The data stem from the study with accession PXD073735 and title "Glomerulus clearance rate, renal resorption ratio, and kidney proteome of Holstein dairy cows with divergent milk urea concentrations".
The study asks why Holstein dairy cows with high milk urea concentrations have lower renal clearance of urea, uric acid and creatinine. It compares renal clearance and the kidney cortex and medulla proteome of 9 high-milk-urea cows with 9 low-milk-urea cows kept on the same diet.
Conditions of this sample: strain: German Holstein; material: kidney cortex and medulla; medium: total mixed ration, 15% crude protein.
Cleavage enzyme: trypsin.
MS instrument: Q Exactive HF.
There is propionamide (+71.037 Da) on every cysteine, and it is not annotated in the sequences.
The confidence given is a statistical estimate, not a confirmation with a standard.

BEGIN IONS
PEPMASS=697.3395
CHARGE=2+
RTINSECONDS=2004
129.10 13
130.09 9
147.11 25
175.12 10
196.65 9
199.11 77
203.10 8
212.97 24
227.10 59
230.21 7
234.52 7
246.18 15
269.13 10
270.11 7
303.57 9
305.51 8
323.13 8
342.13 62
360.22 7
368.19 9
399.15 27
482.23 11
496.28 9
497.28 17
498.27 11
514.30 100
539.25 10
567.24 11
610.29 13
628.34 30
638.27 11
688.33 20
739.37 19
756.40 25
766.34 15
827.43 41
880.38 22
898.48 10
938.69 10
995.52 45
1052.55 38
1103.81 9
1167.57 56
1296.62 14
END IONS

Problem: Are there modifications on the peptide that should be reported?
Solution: None.

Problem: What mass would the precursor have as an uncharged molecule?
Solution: From (m/z − 1.00728) × 2 we get 1392.664 Da.

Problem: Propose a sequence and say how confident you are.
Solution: PEDGPAAQNPGNVK
Conf.: firm
Not ruled out: none

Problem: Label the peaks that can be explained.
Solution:
129.10,y1-H2O
130.09,y1-NH3
147.11,y1
199.11,a2
227.10,b2
246.18,y2
269.13,internal-NPG
270.11,internal-DGP
342.13,b3
360.22,y3
368.19,internal-PAAQ
399.15,b4
497.28,y5-NH3
498.27,y10^2
514.30,y5
567.24,b6
628.34,y6
638.27,b7
688.33,precursor-H2O^2
739.37,y7-NH3
756.40,y7
766.34,b8
827.43,y8
880.38,b9
898.48,y9
995.52,y10
1052.55,y11
1167.57,y12
1296.62,y13

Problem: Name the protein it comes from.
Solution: 2-oxoglutarate dehydrogenase complex component E1 (OGDH, Q148N0), residues 886 to 899; number of other genes with the same peptide: 1.

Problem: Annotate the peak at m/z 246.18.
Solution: m/z 246.18 represents y2, namely the last 2 residues (VK), charge 1+.

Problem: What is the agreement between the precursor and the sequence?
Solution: The m/z calculates to 697.3390, so the error is +0.8 ppm.

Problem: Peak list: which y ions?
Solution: y1, y2, y3, y5, y6, y7, y8, y9, y10, y11, y12 and y13.